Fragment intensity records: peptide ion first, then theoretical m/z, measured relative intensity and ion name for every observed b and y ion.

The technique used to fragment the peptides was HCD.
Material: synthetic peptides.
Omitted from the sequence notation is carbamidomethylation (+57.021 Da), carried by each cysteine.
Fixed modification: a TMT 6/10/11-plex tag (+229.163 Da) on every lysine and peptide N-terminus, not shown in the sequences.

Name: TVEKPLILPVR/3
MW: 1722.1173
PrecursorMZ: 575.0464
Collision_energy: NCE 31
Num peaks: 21
175.119 60 y(1)
331.218 9 b(1)
371.240 7 y(3)
430.286 5 b(2)
458.797 48 b(4)++
484.324 7 y(4)
507.323 2 b(5)++
559.329 14 b(3)
563.865 34 b(6)++
582.905 23 y(8)++
597.408 7 y(5)
620.407 59 b(7)++
647.426 10 y(9)++
676.950 100 b(8)++
696.961 20 y(10)++
710.492 1 y(6)
725.476 11 b(9)++
775.010 54 b(10)++
807.545 26 y(7)
1239.808 1 b(7)
1352.892 1 b(8)

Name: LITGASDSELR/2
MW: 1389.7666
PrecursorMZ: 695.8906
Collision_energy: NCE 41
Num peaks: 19
175.119 87 y(1)
288.203 99 y(2)
343.254 100 b(1)
417.246 6 y(3)
456.338 42 b(2)
504.278 96 y(4)
557.386 20 b(3)
614.407 31 b(4)
619.305 5 y(5)
685.445 27 b(5)
706.337 5 y(6)
772.477 8 b(6)
777.374 4 y(7)
834.395 16 y(8)
887.504 35 b(7)
935.443 27 y(9)
974.536 12 b(8)
1048.527 25 y(10)
1103.578 11 b(9)

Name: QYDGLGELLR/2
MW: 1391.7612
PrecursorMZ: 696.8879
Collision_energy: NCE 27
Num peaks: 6
175.119 25 y(1)
401.287 25 y(3)
636.319 100 b(3)
757.457 100 y(7)
992.489 50 b(7)
1035.547 25 y(9)

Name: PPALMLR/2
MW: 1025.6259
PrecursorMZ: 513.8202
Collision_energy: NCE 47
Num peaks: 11
175.119 100 y(1)
288.203 11 y(2)
327.223 8 b(1)
419.243 6 y(3)
424.276 4 b(2)
495.313 60 b(3)
532.328 5 y(4)
603.365 4 y(5)
608.397 56 b(4)
700.417 24 y(6)
739.437 12 b(5)

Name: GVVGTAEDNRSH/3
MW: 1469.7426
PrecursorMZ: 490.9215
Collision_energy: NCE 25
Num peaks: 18
156.077 50 y(1)
257.130 50 y(4)++
314.644 33 y(5)++
379.165 33 y(6)++
386.260 50 b(2)
414.683 50 y(7)++
465.207 17 y(8)++
485.328 67 b(3)
493.718 17 y(9)++
513.253 50 y(4)
542.350 100 b(4)
614.828 17 b(10)++
628.280 100 y(5)
643.398 83 b(5)
658.344 50 b(11)++
714.435 50 b(6)
757.322 100 y(6)
828.359 33 y(7)

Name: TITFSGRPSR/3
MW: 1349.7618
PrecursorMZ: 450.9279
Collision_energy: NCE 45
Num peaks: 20
175.119 61 y(1)
180.106 4 y(3)++
258.156 2 y(4)++
262.151 11 y(2)
286.667 4 y(5)++
331.218 100 b(1)
359.204 60 y(3)
403.717 5 y(7)++
444.302 74 b(2)
454.241 10 y(8)++
510.783 5 y(9)++
545.350 42 b(3)
572.326 2 y(5)
659.358 4 y(6)
692.418 5 b(4)
779.450 2 b(5)
806.427 4 y(7)
836.472 2 b(6)
907.474 5 y(8)
1020.559 1 y(9)

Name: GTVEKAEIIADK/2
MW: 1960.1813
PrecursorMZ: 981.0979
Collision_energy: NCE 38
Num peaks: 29
287.192 4 b(1)
376.276 100 y(1)
388.239 13 b(2)
487.308 14 b(3)
491.303 14 y(2)
562.340 25 y(3)
587.348 16 b(7)++
616.350 18 b(4)
643.890 11 b(8)++
673.426 10 y(8)++
675.424 15 y(4)
700.432 7 b(9)++
735.950 3 b(10)++
737.948 2 y(9)++
787.482 3 y(10)++
788.508 12 y(5)
793.464 12 b(11)++
838.006 2 y(11)++
917.551 9 y(6)
973.608 18 b(5)
988.588 13 y(7)
1044.645 13 b(6)
1173.688 29 b(7)
1286.772 21 b(8)
1345.846 7 y(8)
1399.856 15 b(9)
1470.893 3 b(10)
1474.888 2 y(9)
1585.920 19 b(11)

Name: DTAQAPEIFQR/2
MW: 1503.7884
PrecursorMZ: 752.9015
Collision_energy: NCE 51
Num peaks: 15
175.119 70 y(1)
303.178 11 y(2)
345.197 100 b(1)
446.245 83 b(2)
450.246 8 y(3)
517.282 93 b(3)
530.283 1 y(9)++
563.330 11 y(4)
645.341 98 b(4)
692.373 1 y(5)
716.378 32 b(5)
789.425 3 y(6)
813.430 2 b(6)
860.462 2 y(7)
942.473 3 b(7)